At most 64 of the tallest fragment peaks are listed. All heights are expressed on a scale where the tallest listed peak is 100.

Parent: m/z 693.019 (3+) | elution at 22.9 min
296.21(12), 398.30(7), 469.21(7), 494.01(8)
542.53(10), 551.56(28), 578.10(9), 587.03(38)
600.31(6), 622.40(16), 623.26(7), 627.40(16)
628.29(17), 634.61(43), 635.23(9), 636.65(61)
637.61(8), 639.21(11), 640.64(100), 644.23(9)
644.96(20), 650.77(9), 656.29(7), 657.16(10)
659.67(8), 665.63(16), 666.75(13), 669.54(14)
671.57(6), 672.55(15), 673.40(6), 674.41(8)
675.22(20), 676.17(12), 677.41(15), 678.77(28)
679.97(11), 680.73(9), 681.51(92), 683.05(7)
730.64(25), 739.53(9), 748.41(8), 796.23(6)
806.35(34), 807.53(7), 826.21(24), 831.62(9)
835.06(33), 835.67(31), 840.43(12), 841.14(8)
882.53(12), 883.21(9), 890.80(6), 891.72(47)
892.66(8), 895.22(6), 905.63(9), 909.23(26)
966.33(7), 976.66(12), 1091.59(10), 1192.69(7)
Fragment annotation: 806.35: y7, 905.63: y8, 976.66: y9, 1091.59: y10, 1192.69: y11, 398.30: y11+++, 665.63: y12++, 835.06: y15++, 891.72: y16++, 640.64: y17+++, 659.67: y18+++, 296.21: b3, 748.41: b7, 494.01: b9++, 551.56: b10++, 587.03: b11++, 636.65: b12++, 656.29: y12-H2O++, 542.53: b10-H2O++, 627.40: b12-H2O++, 807.53: y7 isotope
Peptide candidates:
1. TGHITTHHTDAVLSMAHNK(+6)	90%
Modifications: a heavy SILAC label on K19
Molecular formula: C81[13C]6H139N29O28S
Monoisotopic mass: 2076.0266 Da
Bond coverage: 10 of 18
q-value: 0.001
Protein's organism: Saccharomyces cerevisiae

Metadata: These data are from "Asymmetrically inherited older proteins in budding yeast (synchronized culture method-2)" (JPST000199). Sample species: Saccharomyces cerevisiae. Conditions of this sample: run type: fraction series; material: daughter cells; time: one synchronized cell cycle from virgin G1 cells; fraction: 16. The peptides result from digestion with trypsin. The measurements were made on LTQ Orbitrap. Fragment masses are of low resolution, good to about 0.5 m/z.